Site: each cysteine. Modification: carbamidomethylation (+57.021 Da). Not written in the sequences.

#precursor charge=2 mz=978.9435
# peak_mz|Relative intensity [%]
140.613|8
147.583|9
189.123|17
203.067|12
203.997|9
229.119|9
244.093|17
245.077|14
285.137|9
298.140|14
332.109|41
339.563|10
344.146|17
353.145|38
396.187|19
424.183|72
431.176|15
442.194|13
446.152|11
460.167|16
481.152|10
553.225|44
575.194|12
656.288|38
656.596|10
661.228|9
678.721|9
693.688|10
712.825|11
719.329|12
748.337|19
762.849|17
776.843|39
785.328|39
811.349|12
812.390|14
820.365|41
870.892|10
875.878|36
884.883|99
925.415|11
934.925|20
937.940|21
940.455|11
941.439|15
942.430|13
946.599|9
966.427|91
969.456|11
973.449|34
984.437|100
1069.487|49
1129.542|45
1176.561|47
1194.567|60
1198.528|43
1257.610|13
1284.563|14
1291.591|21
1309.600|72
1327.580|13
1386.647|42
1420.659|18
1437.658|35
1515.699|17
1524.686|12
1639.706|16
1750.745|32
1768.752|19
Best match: ESGPAEEQRPLDQSDEVA
Match probability: 0.99
Modifications: none
Molecular formula: C79H125N23O35
Mass error: +0.8 ppm
Share of listed intensity explained: 74%
Protein: Sll1665 protein (sll1665, P72805)
Observed mass: 1955.872 Da
Peak labels: y(2)+ (189.12); int(SD) (203.07); int(LD) (229.12); int(DQ) (244.09); int(DE) (245.08); int(PAE) (298.14); int(SDE) (332.11); int(DEV) (344.15); b(4)-H2O+ (353.15); b(5)-H2O+ (424.18); int(SDEV) (431.18); b(5)+ (442.19); int(DQSD) (446.15); int(QSDE) (460.17); b(6)-H2O+ (553.23); int(PLDQSD) (656.29); b(13)++ (719.33); b(14)++ (762.85); b(15)-H2O++ (811.35); b(15)++ (820.37); y(16)++ (870.89); b(16)-H2O++ (875.88); b(16)++ (884.88); b(17)-H2O++ (925.42); b(9)-H2O+ (966.43); y(9)+ (973.45); b(9)+ (984.44); y(10)+ (1129.54); b(11)-H2O+ (1176.56); b(11)+ (1194.57); y(11)+ (1257.61); b(12)-H2O+ (1291.59); b(12)+ (1309.60); y(12)+ (1386.65); b(13)-NH3+ (1420.66); b(13)+ (1437.66); y(13)+ (1515.70); b(14)+ (1524.69); b(15)+ (1639.71); b(16)-H2O+ (1750.75); b(16)+ (1768.75)

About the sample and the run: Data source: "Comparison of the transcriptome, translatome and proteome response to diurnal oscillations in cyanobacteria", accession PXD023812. Derived from Synechocystis sp. PCC 6803 substr. GT-I. Experimental condition: strain: PCC 6803 substrain GT-I; material: cells; medium: BG-11; setting: turbidostat photobioreactor, artificial day-night light regime, 7% CO2. The peptides result from digestion with trypsin. Peptides were fragmented with HCD and the spectra were recorded on Q Exactive HF.